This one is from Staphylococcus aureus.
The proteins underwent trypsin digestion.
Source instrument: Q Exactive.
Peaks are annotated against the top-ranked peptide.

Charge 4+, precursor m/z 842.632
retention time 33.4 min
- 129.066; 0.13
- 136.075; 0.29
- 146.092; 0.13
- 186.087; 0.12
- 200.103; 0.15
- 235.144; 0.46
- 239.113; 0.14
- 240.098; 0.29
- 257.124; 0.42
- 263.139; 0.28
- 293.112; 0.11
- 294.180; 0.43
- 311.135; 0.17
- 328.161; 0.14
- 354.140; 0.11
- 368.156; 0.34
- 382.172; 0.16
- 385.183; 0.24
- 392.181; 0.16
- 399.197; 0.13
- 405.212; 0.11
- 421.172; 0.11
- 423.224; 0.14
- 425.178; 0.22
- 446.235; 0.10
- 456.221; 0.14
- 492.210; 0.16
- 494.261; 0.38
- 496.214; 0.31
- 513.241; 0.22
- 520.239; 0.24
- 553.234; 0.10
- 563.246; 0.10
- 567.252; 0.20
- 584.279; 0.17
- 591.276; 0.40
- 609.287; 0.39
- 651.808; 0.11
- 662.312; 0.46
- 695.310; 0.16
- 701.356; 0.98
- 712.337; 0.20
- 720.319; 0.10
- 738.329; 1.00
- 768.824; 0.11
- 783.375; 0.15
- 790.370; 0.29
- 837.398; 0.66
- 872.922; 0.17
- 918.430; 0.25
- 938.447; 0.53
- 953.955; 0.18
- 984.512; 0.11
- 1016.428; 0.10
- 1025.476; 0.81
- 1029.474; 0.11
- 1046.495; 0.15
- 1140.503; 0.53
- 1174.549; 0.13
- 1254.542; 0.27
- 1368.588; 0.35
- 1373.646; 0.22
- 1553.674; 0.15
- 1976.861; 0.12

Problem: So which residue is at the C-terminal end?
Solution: Lysine, written K.

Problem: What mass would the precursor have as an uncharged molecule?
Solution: 3366.499 Da; that is (m/z − 1.00728) times 4.

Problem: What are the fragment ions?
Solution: y_2 +FK at 294.180 | y_3 +E at 423.224 | y_4 +A at 494.261 | y_5 +D at 609.287 | y_6 +E at 738.329 | y_7 +V at 837.398 | y_8 +T at 938.447 | y_9 +S at 1025.476 | y_9^2 at 513.241 | y_10 +D at 1140.503 | y_11 +N at 1254.542 | y_12 +N at 1368.588 | y_14 +GQ at 1553.674 | b_2 +VY at 263.139 | b_3 +E at 392.181 | b_4 +Q at 520.239 | b_5 +A at 591.276 | b_6 +A at 662.312 | b_7 +Q at 790.370 | b_8 +Q at 918.430 | b_9 +Q at 1046.495 | b_10 +Q at 1174.549 | b_12 +QA at 1373.646 | y_3-H2O at 405.212 | y_6-H2O at 720.319 | y_14-NH3^2 at 768.824 | y_19-H2O at 1976.861 | a_2 at 235.144 | int. GA at 129.066 | int. QG at 186.087 | int. QA at 200.103 | int. QQ at 257.124 | int. YE at 293.112 | int. AQQ at 328.161 | int. QQQ at 385.183 | int. QAAQ at 399.197 | int. YEQ at 421.172 | int. AQQQ at 456.221 | int. YEQA at 492.210 | immonium Y at 136.075

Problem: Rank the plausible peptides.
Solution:
1) VYEQAAQQQQQAQGANAGQNNDSTVEDAEFK (prob. 99%)

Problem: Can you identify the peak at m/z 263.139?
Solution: The signal at m/z 263.139 is annotated b_2: the first 2 residues (VY), charge 1+.

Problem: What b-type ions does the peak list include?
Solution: b2, b3, b4, b5, b6, b7, b8, b9, b10 and b12.